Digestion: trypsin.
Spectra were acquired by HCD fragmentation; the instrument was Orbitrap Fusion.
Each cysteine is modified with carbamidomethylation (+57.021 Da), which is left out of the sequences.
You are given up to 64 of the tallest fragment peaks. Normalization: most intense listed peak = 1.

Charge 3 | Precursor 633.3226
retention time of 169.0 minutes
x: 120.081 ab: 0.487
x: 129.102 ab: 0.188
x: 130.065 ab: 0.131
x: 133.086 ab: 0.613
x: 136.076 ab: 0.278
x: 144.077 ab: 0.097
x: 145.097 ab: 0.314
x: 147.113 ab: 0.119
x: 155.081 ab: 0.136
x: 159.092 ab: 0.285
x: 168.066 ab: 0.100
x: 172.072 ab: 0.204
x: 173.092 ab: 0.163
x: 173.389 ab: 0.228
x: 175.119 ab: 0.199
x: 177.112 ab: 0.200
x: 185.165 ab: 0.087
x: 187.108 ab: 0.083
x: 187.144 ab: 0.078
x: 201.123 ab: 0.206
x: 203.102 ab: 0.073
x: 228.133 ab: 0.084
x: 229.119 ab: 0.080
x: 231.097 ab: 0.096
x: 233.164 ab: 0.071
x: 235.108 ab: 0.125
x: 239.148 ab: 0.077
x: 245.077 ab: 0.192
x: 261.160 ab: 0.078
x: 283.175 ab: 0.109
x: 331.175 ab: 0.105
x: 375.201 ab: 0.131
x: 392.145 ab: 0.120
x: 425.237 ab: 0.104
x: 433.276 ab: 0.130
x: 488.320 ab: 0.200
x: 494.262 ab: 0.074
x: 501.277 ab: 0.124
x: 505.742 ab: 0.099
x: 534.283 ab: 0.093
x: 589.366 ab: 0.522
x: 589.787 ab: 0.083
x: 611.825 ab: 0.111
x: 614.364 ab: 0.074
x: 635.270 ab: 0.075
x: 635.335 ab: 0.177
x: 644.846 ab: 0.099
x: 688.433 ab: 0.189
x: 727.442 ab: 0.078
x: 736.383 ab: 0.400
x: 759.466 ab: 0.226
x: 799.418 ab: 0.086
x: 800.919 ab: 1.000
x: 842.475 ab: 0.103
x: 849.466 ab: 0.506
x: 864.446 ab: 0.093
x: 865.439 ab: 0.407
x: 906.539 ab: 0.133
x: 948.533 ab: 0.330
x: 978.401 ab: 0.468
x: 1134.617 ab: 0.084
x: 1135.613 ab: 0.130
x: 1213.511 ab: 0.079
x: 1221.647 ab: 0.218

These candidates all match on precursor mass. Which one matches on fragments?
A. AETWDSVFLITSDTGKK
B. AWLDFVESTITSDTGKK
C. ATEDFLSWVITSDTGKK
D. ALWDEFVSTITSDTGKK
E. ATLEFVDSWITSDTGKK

Answer: C

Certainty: 99%
Peak labels: F immonium at 120.081; y1-18 at 129.102; a2 at 145.097; y1 at 147.113; b2-18 at 155.081; W immonium at 159.092; b2 at 173.092; internal EDF at 392.145; y8(2+) at 425.237; y4 at 433.276; y6 at 635.335; y7 at 736.383; y8 at 849.466; y9 at 948.533; y10 at 1134.617; y11 at 1221.647